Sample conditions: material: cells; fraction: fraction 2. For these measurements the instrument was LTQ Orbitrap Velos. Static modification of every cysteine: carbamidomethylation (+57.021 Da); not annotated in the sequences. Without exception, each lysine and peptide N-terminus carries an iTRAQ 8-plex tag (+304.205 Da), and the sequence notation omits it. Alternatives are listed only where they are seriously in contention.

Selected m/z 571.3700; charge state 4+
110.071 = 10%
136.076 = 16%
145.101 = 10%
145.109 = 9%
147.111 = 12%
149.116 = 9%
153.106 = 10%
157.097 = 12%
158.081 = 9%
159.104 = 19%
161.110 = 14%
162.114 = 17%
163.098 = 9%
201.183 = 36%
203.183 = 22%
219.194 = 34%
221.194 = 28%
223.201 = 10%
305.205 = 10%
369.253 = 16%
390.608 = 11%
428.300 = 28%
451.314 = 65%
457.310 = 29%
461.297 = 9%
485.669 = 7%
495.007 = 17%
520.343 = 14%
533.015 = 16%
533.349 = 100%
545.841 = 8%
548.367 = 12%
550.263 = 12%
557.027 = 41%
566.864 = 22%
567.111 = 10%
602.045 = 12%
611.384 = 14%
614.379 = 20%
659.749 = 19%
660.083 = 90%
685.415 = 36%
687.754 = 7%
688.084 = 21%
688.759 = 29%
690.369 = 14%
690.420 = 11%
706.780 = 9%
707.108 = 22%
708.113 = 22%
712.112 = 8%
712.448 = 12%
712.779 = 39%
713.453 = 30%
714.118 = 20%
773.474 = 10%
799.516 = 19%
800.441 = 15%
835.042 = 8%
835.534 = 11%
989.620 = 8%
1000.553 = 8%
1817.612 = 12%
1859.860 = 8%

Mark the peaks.
y1 +K (451.31), y2 +Y (614.38), y3 +A (685.42), y4 +D (800.44), y6 +SI (1000.55), y8++ +KL (773.47), b1++ +K (369.25), b2+++ +K (390.61), b3+++ +L (428.30), b4+++ +S (457.31), b5+++ +I (495.01), b6++ +D (799.52), b6+++ (533.35), b7++ +A (835.04), b7+++ (557.03), b8+++ +Y (611.38), prec-H2O++++ (566.86), prec-NH3++++ (567.11), immonium Y (136.08), whole tag (305.21), b7++ M+1 (835.53)

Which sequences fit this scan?
* KKLSIDAYK | 99%